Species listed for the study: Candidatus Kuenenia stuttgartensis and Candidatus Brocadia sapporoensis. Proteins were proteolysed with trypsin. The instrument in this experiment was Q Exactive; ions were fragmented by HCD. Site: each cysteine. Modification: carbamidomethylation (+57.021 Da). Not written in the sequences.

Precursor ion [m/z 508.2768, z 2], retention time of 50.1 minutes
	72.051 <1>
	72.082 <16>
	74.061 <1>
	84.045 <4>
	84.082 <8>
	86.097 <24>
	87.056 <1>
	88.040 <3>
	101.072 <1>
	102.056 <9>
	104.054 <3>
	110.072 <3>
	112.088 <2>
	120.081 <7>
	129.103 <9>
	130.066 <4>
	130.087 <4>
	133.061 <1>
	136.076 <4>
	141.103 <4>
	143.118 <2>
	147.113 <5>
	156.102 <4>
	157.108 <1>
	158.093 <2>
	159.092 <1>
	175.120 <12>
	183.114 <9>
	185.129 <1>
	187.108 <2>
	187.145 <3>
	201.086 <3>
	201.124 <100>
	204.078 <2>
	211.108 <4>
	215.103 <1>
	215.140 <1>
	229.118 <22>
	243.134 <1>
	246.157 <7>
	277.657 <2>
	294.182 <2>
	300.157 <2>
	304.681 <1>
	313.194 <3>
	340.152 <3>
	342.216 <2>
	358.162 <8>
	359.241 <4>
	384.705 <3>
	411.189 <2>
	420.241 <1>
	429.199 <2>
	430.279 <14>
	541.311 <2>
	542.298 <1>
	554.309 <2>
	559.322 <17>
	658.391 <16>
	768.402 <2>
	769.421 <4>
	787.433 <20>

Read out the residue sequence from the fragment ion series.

The neutral mass is 1014.539 Da for the 2+ precursor at m/z 508.2768.

Reading from the C-terminal end, the y series starts at water plus a proton (19.018):
y1 175.120: +156.102 = R
y2 246.157: +71.037 = A
y3 359.241: +113.084 = L/I
y4 430.279: +71.038 = A
y5 559.322: +129.043 = E
y6 658.391: +99.069 = V
y7 787.433: +129.042 = E
How far from the last y ion to MH+? 228.11 = a gap (could be D + L/I, or E + V, in either order)

b series, read from the N-terminus, starting from a proton (1.007):
b2 229.118: +228.111 = a gap (could be D + L/I, or E + V, or M + P, in either order)
b3 358.162: +129.044 = E

These singly charged ions give only part of the sequence: [gap 228.111]EVEALAR. L is written for L/I.

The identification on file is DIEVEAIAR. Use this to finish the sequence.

228.111 Da is DI, whose residues add up to 228.111.
Calculated mass 1014.535 Da; observed 1014.539 Da.

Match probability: 0.99
Ions assigned:
imm(V)	72.08
imm(E-H2O)	84.05
imm(L/I)	86.10
a1	88.04
imm(E)	102.06
imm(R-NH3)	112.09
y1-H2O	157.11
y1-NH3	158.09
y1	175.12
AI internal	185.13
EA internal	201.09
a2	201.12
b2-H2O	211.11
IE-CO internal	215.14
b2	229.12
IE internal	243.13
y2	246.16
VEA internal	300.16
b3-H2O	340.15
y3-NH3	342.22
b3	358.16
y3	359.24
EVEA internal	429.20
y4	430.28
y5-H2O	541.31
y5-NH3	542.30
y5	559.32
y6	658.39
y7-H2O	769.42
y7	787.43